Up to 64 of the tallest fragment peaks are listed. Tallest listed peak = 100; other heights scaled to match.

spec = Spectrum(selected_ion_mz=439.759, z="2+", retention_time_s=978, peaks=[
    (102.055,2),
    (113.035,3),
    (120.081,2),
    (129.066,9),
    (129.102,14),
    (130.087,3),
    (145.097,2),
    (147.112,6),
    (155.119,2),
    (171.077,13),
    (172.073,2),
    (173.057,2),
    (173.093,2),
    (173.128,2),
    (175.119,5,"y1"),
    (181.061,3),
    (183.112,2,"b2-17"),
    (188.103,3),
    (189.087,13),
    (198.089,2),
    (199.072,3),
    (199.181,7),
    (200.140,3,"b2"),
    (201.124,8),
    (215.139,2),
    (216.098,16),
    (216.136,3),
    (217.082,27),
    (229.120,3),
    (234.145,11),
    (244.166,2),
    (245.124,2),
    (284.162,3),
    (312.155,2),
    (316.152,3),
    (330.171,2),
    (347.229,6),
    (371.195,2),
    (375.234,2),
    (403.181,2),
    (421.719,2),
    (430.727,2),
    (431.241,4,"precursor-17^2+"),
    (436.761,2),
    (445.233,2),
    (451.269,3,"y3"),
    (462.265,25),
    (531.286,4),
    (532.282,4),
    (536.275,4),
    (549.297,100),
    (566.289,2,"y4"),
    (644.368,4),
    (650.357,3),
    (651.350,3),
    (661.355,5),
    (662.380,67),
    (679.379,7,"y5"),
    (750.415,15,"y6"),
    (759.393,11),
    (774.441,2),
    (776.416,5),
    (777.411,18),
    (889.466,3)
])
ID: KALDYIR
Probability correct: 90%
Modified residues: none
Elemental formula: C40H67N11O11
Calculated monoisotopic mass: 877.5022 Da
Share of listed intensity explained: 8%
Cleavages seen: 5 of 6
From protein: Linalool 8-monooxygenase (Celly_2485, F0RI21)
Position in protein: 241-247
Order taken from the database: Y5-I6
Another precursor seems to contribute: TDISSLSR/2 at m/z 439.73, with 217.082 = b2 | 375.234 = y3 | 462.265 = y4 | 549.297 = y5 | 662.380 = y6 | 777.411 = y7

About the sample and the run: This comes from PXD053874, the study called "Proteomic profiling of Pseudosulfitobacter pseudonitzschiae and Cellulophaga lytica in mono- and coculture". Species in the dataset: Cellulophaga lytica and Pseudosulfitobacter pseudonitzschiae. Sample conditions: material: cells from agar colonies; medium: RMAR agar (1.2% agar). Proteins were proteolysed with trypsin. Fragmentation: HCD; instrument: Orbitrap Exploris 480.